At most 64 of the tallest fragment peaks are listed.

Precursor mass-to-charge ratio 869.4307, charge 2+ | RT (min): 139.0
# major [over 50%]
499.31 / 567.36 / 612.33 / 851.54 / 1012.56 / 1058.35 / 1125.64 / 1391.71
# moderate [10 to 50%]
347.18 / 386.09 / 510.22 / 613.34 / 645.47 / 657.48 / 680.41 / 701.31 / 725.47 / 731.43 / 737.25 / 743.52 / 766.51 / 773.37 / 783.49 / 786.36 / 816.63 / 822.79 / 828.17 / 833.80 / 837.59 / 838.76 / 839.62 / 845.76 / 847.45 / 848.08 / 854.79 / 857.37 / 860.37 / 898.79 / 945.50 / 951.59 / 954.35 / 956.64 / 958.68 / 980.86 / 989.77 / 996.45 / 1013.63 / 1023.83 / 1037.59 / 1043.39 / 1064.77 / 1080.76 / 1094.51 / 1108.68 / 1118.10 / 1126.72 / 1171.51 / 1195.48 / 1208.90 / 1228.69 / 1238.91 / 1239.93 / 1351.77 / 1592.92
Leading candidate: (+43.01)-ELTDQADEILGYSIK [probable]
Mods: carbamylation on the N-terminus
Theoretical neutral mass: 1736.8469 Da
Precursor mass error: -0.0 ppm
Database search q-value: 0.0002
Source protein: Polyketide biosynthesis malonyl CoA-acyl carrier protein transacylase PksC (pksC, O34825)
Species: Bacillus subtilis
Precursor neutral mass: 1736.847 Da
Ion assignments: 347.18 is y3, 510.22 is y4, 567.36 is y5, 612.33 is b5-H2O, 680.41 is y6, 701.31 is b6, 783.49 is y14++, 860.37 is prec-H2O++, 945.50 is b8, 1037.59 is y9, 1058.35 is b9, 1108.68 is y10, 1171.51 is b10, 1228.69 is b11, 1351.77 is y12, 1391.71 is b12

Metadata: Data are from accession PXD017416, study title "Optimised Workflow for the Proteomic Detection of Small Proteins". Species of origin: Bacillus subtilis subsp. subtilis str. 168. Conditions of this sample: strain: 168 trp+; material: cells; extract: Lys-C digest; method: LTQ Orbitrap Elite, CID. Fragment ions were generated by CID. MS2 resolution: low (0.5 m/z tolerance).